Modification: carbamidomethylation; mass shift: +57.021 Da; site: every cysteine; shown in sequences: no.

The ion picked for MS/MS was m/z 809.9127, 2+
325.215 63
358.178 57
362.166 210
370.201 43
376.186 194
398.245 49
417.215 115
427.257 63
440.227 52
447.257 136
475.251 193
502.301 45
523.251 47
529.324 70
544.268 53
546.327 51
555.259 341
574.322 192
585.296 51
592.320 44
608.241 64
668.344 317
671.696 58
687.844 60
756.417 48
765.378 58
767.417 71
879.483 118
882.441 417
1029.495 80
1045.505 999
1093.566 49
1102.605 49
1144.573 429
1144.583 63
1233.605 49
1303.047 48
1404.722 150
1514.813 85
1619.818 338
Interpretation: VDFLVYDVLDQHR
Probability correct: 0.99
Molecular formula: C74H111N19O22
Theoretical neutral mass: 1617.8151 Da
Mass error: -2.6 ppm
Matched intensity: 67%
Cleavages seen: 8 of 12
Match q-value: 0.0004
Organism: Mus musculus
Measured neutral mass: 1617.811 Da
Specificity: one end was not made by the enzyme
Order not shown by the fragments: V1-D2, D10-R13
Explained peaks: 555.26 is y4 | 668.34 is y5 | 767.42 is y6 | 882.44 is y7 | 1045.51 is y8 | 523.25 is y8++ | 1144.57 is y9 | 1404.72 is y11 | 362.17 is b3 | 475.25 is b4 | 574.32 is b5 | 447.26 is a4 | 546.33 is a5 | 376.19 is internal DFL

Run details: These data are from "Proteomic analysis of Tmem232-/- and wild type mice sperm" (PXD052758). The sample under study is from Mus musculus. Recorded for this sample: material: sperm from caudal epididymis; time: 8 weeks old; multiplexed genotypes: Tmem232 knockout and wild type. Enzymatic digestion was performed using trypsin. The instrument in this experiment was timsTOF Pro. Fragment peaks have been charge-reduced to 1+ wherever their charge could be determined.